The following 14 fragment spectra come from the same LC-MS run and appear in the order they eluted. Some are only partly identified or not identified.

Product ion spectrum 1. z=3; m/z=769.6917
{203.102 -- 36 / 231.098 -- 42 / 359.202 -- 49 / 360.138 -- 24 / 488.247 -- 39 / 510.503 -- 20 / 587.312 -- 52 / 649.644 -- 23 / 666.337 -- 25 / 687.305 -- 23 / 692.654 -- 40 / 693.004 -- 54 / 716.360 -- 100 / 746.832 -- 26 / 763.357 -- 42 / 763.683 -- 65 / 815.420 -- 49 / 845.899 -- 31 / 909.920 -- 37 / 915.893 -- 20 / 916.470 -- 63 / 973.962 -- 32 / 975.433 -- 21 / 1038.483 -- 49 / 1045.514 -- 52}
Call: TEEKENEDGTKETVEVEPSR via the M+1 peak, probability 0.99
Theoretical neutral mass: 2305.0557 Da; Intensity explained: 77%; Protein: ATPase/histidine kinase/DNA gyrase B/HSP90 domain protein (CLOSTASPAR_02336, C0CZA9)
Fragment assignments:
359.20 y_3
488.25 y_4
587.31 y_5
716.36 y_6
815.42 y_7
916.47 y_8
1045.51 y_9
666.34 y_12^2
973.96 y_17^2
649.64 y_17^3
1038.48 y_18^2
231.10 b_2
360.14 b_3
909.92 b_16^2
203.10 a_2
763.36 prec-H2O^3
763.68 prec-NH3^3

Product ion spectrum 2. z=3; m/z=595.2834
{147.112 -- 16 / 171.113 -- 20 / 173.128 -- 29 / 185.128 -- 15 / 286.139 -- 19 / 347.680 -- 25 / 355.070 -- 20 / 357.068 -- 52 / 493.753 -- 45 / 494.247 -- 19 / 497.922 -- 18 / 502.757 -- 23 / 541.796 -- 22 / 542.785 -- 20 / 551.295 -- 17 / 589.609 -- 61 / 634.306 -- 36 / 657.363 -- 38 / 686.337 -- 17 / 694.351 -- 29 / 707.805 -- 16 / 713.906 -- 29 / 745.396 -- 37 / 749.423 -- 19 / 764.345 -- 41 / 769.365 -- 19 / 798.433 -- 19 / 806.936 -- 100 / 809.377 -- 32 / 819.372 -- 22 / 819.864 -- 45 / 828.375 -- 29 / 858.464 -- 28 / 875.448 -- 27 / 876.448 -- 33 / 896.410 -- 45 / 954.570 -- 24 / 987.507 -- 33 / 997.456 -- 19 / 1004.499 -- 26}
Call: unidentified

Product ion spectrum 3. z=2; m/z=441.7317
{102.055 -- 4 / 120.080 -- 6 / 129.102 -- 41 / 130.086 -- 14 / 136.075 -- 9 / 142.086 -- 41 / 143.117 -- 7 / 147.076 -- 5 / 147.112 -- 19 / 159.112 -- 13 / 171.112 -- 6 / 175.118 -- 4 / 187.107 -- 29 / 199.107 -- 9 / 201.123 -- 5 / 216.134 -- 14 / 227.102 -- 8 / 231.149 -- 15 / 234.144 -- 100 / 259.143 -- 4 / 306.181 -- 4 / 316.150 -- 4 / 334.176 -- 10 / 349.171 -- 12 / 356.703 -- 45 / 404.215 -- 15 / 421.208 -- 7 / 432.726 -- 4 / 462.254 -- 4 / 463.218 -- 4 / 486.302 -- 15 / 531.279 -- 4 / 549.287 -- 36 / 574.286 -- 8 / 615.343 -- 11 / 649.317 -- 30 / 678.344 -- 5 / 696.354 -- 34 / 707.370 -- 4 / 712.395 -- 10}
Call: K[+58.0055]FSLDSK, probability 0.75 or anything else, probability 0.25
Fragment assignments:
147.11 y_1
234.14 y_2
349.17 y_3
462.25 y_4
549.29 y_5
696.35 y_6
334.18 b_2
421.21 b_3
649.32 b_5
129.10 y_1-H2O
130.09 y_1-NH3
216.13 y_2-H2O
531.28 y_5-H2O
678.34 y_6-H2O
159.11 a_1
306.18 a_2
432.73 prec-H2O^2
201.12 int SL
316.15 int SLD
463.22 int FSLD
120.08 immonium F

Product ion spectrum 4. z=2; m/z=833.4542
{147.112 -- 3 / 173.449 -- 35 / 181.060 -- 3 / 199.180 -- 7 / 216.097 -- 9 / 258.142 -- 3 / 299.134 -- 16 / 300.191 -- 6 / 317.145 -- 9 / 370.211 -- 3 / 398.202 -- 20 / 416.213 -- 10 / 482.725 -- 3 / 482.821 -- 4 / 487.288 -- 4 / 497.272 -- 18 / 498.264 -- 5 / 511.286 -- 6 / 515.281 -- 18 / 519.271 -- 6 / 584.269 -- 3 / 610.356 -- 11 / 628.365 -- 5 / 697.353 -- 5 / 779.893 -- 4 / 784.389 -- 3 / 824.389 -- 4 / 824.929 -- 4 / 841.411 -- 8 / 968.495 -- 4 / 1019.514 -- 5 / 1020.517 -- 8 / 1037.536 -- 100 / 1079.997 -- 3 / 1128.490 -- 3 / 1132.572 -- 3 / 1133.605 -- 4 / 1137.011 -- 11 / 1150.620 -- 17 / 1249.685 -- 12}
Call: SQTVVIPVGSIENHGK via the M+1 peak, probability 0.99
Theoretical neutral mass: 1663.8893 Da; Intensity explained: 76%; Protein: Creatininase (CLOSTASPAR_00801, C0CV00)
Fragment assignments:
147.11 y_1
584.27 y_5
697.35 y_6
784.39 y_7
841.41 y_8
1037.54 y_10
519.27 y_10^2
1150.62 y_11
1249.69 y_12
216.10 b_2
317.15 b_3
416.21 b_4
515.28 b_5
628.37 b_6
824.39 y_8-NH3
1019.51 y_10-H2O
1020.52 y_10-NH3
1133.61 y_11-NH3
299.13 b_3-H2O
398.20 b_4-H2O
497.27 b_5-H2O
610.36 b_6-H2O
487.29 a_5
258.14 int GSI
300.19 int TVV

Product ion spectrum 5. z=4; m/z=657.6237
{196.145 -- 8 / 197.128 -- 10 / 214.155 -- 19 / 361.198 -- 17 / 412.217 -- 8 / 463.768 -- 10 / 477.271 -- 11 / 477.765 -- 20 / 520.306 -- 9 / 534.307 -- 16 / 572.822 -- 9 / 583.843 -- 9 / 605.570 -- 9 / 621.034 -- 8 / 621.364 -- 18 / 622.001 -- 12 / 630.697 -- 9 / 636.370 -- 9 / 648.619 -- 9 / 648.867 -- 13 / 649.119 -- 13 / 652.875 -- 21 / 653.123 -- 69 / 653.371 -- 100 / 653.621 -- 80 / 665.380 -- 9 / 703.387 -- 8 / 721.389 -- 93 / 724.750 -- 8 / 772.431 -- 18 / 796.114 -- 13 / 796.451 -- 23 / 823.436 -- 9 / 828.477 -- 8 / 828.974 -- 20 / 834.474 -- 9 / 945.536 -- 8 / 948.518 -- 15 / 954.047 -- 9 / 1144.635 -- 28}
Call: QIVDHKHILVN[+0.9840]GKPVNIPSYQVK, probability 0.85 or anything else, probability 0.15
Theoretical neutral mass: 2626.4595 Da; Mass error: +2.4 ppm; Intensity explained: 66%
Fragment assignments:
834.47 y_7
948.52 y_8
1144.64 y_10
572.82 y_10^2
665.38 y_12^2
772.43 y_14^2
828.97 y_15^2
724.75 y_19^3
796.11 y_21^3
954.05 b_17^2
636.37 b_17^3
703.39 b_6-H2O
477.27 b_8-H2O^2
477.77 b_8-NH3^2
534.31 b_9-NH3^2
583.84 b_10-NH3^2
945.54 b_17-NH3^2
214.16 a_2
653.12 prec-H2O^4
653.37 prec-NH3^4
197.13 int PV
412.22 int NIPS
653.62 prec-NH3^4 M+1
796.45 y_21^3 M+1

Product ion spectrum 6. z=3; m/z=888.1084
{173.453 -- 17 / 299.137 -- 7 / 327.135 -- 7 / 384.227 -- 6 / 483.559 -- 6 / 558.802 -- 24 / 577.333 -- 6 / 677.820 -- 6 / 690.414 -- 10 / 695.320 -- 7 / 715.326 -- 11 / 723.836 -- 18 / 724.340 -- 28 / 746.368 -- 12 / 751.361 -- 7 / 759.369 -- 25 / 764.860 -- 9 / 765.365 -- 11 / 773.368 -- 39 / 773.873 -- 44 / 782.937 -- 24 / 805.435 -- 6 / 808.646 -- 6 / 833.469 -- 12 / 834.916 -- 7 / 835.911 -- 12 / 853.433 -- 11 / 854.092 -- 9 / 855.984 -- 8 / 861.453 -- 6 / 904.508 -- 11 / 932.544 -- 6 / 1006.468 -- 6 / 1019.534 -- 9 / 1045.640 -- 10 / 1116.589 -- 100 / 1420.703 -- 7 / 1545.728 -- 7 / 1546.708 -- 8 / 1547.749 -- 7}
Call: KFEIGRDDQDANGVPDVDISITTR via the M+1 peak, probability 0.90
Theoretical neutral mass: 2660.3042 Da; Intensity explained: 59%
Fragment assignments:
577.33 y_5
690.41 y_6
805.44 y_7
904.51 y_8
1019.53 y_9
1116.59 y_10
558.80 y_10^2
695.32 b_12^2
723.84 b_13^2
1545.73 b_14
773.37 b_14^2
715.33 b_13-NH3^2
764.86 b_14-NH3^2
724.34 b_13^2 M+1
765.37 b_14-NH3^2 M+1
773.87 b_14^2 M+1

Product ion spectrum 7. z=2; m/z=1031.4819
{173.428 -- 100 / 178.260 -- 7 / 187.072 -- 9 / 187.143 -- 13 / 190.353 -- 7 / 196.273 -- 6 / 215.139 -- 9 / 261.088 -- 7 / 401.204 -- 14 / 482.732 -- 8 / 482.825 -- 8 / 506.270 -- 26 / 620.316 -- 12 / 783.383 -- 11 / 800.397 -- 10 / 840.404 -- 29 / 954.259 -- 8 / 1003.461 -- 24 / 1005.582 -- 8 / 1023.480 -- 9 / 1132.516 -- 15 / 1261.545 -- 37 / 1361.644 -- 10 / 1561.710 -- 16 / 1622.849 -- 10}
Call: TLGEVSNVEEYGYNPYAR via the M+1 peak, probability 0.99
Theoretical neutral mass: 2059.9487 Da; Intensity explained: 52%; Protein: DUF541 domain-containing protein (CLOSTASPAR_04201, C0D4K7)
Fragment assignments:
506.27 y_4
620.32 y_5
783.38 y_6
840.40 y_7
1003.46 y_8
1132.52 y_9
1261.55 y_10
1561.71 y_13
215.14 b_2
401.20 b_4
187.14 a_2
187.07 int GE

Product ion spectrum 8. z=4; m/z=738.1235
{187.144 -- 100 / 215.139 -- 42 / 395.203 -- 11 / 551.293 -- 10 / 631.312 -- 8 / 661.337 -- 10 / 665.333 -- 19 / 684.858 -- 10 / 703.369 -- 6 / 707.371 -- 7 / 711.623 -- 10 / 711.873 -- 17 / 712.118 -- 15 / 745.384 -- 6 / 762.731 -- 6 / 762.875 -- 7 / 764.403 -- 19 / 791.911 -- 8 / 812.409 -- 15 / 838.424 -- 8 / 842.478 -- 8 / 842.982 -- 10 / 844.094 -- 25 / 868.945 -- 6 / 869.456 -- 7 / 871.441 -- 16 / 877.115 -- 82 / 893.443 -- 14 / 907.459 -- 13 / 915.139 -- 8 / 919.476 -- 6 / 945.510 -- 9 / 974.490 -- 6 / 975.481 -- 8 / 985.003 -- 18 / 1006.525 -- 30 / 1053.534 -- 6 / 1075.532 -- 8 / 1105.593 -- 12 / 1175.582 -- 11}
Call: not identified

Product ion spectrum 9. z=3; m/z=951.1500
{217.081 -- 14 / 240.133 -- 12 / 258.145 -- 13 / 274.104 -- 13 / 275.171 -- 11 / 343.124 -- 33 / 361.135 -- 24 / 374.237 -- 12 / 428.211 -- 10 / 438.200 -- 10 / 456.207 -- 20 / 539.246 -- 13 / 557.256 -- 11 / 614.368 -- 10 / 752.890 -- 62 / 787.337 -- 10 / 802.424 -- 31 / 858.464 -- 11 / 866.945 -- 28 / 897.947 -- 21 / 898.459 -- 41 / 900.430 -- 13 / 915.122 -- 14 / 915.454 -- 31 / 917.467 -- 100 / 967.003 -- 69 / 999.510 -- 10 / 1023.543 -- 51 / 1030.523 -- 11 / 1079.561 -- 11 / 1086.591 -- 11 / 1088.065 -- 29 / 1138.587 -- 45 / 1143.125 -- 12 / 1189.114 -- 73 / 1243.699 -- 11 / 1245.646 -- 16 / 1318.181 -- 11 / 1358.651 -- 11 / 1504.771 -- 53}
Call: TDGSITTELVTEVPAQDTARDYIVQK via the M+1 peak, probability 0.99
Theoretical neutral mass: 2849.4294 Da; Intensity explained: 75%; Protein: 5'-nucleotidase, C-terminal domain protein (CLOSTASPAR_00285, C0CTI7)
Fragment assignments:
275.17 y_2
374.24 y_3
1504.77 y_13
752.89 y_13^2
802.42 y_14^2
866.95 y_15^2
917.47 y_16^2
967.00 y_17^2
1023.54 y_18^2
1088.07 y_19^2
1138.59 y_20^2
1189.11 y_21^2
1245.65 y_22^2
217.08 b_2
274.10 b_3
361.14 b_4
258.15 y_2-NH3
1079.56 y_19-NH3^2
343.12 b_4-H2O
456.21 b_5-H2O
557.26 b_6-H2O
787.34 b_8-H2O
900.43 b_9-H2O

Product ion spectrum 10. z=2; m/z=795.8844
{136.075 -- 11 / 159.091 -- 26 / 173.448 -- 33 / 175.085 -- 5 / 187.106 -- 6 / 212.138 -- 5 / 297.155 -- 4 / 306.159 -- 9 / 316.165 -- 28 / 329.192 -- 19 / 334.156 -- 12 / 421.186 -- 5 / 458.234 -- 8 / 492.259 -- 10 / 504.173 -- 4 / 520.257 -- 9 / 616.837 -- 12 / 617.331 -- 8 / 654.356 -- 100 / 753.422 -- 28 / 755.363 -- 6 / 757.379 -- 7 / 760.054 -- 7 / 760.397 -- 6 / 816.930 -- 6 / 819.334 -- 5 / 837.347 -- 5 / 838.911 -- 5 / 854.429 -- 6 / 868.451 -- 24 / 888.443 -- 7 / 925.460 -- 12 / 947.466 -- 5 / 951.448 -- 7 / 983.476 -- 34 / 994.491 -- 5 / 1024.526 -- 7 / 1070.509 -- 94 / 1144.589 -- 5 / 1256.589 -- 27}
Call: VSFWSDDVPVEGPR via the M+1 peak, probability 0.99
Theoretical neutral mass: 1588.7522 Da; Intensity explained: 73%
Fragment assignments:
329.19 y_3
458.23 y_4
654.36 y_6
753.42 y_7
868.45 y_8
983.48 y_9
1070.51 y_10
1256.59 y_11
187.11 b_2
520.26 b_4
837.35 b_7
316.17 b_3-H2O
819.33 b_7-H2O
492.26 a_4
306.16 int FW-CO
334.16 int FW
421.19 int SFW
504.17 int WSDD
159.09 immonium W

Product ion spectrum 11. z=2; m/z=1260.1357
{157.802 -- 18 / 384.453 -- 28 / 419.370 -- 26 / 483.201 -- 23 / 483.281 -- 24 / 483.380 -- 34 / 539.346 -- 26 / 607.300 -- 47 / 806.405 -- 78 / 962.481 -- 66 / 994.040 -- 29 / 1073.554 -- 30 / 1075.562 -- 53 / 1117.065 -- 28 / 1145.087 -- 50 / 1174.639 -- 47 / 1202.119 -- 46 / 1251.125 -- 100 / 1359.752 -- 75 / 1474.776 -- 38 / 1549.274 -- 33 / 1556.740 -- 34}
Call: DSGINSIEDLDGKVIGVAQGSTSQK via the M+1 peak, probability 0.90
Theoretical neutral mass: 2517.2558 Da; Intensity explained: 62%; Protein: ABC transporter, substrate-binding protein, family 3 (CLOSTASPAR_00467, C0CU18)
Fragment assignments:
607.30 y_6
806.41 y_8
962.48 y_10
1075.56 y_11
1174.64 y_12
1359.75 y_14
1474.78 y_15
1073.55 y_21^2
1202.12 y_24^2
1251.13 prec-NH3^2

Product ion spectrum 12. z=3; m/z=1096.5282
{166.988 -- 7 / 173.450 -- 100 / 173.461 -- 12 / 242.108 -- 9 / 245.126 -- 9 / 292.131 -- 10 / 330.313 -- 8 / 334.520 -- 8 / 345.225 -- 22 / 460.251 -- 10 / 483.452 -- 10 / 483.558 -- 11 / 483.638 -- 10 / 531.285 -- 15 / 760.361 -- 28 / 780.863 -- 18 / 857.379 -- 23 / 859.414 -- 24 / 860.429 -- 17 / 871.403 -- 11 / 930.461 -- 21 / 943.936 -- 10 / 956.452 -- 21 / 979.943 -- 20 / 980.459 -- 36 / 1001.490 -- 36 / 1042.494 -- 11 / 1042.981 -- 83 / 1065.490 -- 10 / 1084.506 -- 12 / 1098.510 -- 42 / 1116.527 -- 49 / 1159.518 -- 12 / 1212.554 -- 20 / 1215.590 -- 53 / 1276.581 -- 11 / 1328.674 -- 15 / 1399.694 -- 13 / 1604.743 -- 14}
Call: AYAHADEVVQQANYQAQAIVDAAVNDAN[+0.9840]GIR via the M+1 peak, probability 0.80 or anything else, probability 0.20
Fragment assignments:
345.23 y_3
460.25 y_4
531.29 y_5
760.36 y_7
859.41 y_8
930.46 y_9
1001.49 y_10
1116.53 y_11
1215.59 y_12
1328.67 y_13
1399.69 y_14
857.38 b_8
956.45 b_9
1084.51 b_10
1212.55 b_11
780.86 b_14^2
979.94 b_18^2
1098.51 y_11-H2O
871.40 b_16-H2O^2
292.13 int YQ

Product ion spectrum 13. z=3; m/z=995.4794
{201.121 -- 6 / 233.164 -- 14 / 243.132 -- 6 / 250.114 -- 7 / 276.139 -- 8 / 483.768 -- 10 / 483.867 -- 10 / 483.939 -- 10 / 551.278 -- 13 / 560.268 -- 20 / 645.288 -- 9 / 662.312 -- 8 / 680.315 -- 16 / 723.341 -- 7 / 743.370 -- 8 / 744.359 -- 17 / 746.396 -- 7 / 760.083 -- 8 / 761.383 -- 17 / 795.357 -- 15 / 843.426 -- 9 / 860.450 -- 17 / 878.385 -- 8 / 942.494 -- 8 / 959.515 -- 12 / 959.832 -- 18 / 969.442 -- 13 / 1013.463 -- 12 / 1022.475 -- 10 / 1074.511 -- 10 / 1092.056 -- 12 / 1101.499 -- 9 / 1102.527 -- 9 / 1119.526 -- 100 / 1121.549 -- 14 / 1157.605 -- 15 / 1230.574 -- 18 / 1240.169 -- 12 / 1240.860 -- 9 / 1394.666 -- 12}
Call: NYDGVLVVVSPDTETFQPNLDEFEQK via the M+1 peak, probability 0.90
Theoretical neutral mass: 2982.4135 Da; Intensity explained: 61%; Protein: Aminotransferase (CLOSTASPAR_03207, C0D1R8)
Fragment assignments:
551.28 y_4
680.32 y_5
795.36 y_6
1022.48 y_8
1119.53 y_9
560.27 y_9^2
1394.67 y_11
969.44 y_16^2
662.31 b_6
761.38 b_7
860.45 b_8
959.52 b_9
1230.57 y_10-NH3
645.29 b_6-NH3
743.37 b_7-H2O
744.36 b_7-NH3
843.43 b_8-NH3
942.49 b_9-NH3
250.11 a_2

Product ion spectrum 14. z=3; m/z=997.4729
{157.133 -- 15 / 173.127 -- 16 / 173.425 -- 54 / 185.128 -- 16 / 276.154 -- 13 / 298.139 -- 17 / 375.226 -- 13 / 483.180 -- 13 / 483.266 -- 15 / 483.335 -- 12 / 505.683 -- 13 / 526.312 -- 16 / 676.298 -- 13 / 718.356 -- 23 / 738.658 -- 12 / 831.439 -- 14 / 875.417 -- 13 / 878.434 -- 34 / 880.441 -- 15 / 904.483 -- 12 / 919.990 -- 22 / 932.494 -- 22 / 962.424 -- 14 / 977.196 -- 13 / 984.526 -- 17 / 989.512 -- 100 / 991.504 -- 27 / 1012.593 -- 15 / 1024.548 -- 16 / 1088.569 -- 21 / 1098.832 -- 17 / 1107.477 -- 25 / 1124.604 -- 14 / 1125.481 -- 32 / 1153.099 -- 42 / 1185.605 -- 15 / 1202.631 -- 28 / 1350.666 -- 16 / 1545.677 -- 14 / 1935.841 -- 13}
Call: AIIEGEM[+15.9949]DSYPEAAFFNVGTIDEVVEK via the M+1 peak, probability 0.90
Theoretical neutral mass: 2988.3950 Da; Intensity explained: 44%; Protein: ATP synthase subunit beta (atpD, A0ABV1DE78)
Fragment assignments:
276.15 y_2
375.23 y_3
718.36 y_6
831.44 y_7
932.49 y_8
989.51 y_9
1088.57 y_10
1202.63 y_11
185.13 b_2
962.42 b_9
1125.48 b_10
1185.61 y_11-NH3
1107.48 b_10-H2O
157.13 a_2
298.14 int PEA

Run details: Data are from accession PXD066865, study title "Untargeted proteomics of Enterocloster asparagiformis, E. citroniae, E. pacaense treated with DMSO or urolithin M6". Conditions of this sample: material: cell lysate; treatment: vehicle (DMSO); time: 4 h. Protease: trypsin. Instrument of acquisition: Orbitrap Fusion.